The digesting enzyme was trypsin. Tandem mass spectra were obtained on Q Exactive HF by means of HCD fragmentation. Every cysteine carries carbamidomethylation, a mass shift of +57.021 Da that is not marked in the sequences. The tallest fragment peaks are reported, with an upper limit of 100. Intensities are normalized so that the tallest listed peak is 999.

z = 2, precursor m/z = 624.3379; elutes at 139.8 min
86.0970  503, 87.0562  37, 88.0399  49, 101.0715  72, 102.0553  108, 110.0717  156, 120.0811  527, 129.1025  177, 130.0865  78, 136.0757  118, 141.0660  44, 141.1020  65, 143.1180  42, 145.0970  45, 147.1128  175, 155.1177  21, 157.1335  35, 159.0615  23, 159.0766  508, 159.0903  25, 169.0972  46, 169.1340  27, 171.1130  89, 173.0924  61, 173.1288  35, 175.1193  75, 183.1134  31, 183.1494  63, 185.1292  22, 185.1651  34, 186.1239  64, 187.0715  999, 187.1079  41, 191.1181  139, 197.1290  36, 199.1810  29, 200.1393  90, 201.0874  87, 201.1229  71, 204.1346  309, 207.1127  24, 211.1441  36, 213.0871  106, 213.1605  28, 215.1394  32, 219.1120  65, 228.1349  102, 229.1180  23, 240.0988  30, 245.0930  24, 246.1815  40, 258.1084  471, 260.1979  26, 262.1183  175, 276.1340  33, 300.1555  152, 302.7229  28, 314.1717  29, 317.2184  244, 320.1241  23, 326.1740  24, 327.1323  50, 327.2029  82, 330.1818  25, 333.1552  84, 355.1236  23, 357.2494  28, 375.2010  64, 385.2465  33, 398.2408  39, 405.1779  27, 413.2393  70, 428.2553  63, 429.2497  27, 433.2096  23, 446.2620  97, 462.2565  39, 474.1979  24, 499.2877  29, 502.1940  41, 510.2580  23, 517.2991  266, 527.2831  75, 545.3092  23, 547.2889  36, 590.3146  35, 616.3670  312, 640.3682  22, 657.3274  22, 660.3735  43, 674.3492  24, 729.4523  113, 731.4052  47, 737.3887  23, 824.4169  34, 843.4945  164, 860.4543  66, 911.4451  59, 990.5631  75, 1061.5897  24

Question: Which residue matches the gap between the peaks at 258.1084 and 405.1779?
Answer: The spacing of 147.0695 matches phenylalanine (F), whose residue mass is 147.0684.

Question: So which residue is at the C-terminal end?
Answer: The residue is lysine (K).

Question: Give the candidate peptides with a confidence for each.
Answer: DAAFNIVAEIGK (99%)

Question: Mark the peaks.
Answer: 147.1128 [y1], 204.1346 [y2], 317.2184 [y3], 446.2620 [y4], 517.2991 [y5], 616.3670 [y6], 729.4523 [y7], 843.4945 [y8], 990.5631 [y9], 187.0715 [b2], 258.1084 [b3], 405.1779 [b4], 129.1025 [y1-H2O], 130.0865 [y1-NH3], 186.1239 [y2-H2O], 187.1079 [y2-NH3], 428.2553 [y4-H2O], 499.2877 [y5-H2O], 240.0988 [b3-H2O], 502.1940 [b5-NH3], 88.0399 [a1], 159.0766 [a2], 143.1180 [internal VA-CO], 171.1130 [internal VA], 173.0924 [internal AE-CO], 185.1651 [internal IV-CO], 191.1181 [internal AF-CO], 200.1393 [internal NI-CO], 201.0874 [internal AE], 213.1605 [internal IV], 219.1120 [internal AF], 228.1349 [internal NI], 262.1183 [internal FN], 300.1555 [internal VAE], 314.1717 [internal AEI], 327.2029 [internal NIV], 333.1552 [internal AFN], 375.2010 [internal FNI], 398.2408 [internal NIVA], 413.2393 [internal IVAE], 86.0970 [immonium L/I], 87.0562 [immonium N], 102.0553 [immonium E], 120.0811 [immonium F]

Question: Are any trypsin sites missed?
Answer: Zero missed sites.

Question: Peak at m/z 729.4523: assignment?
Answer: The peak at m/z 729.4523 is y7: the last 7 residues (IVAEIGK), charge 1+.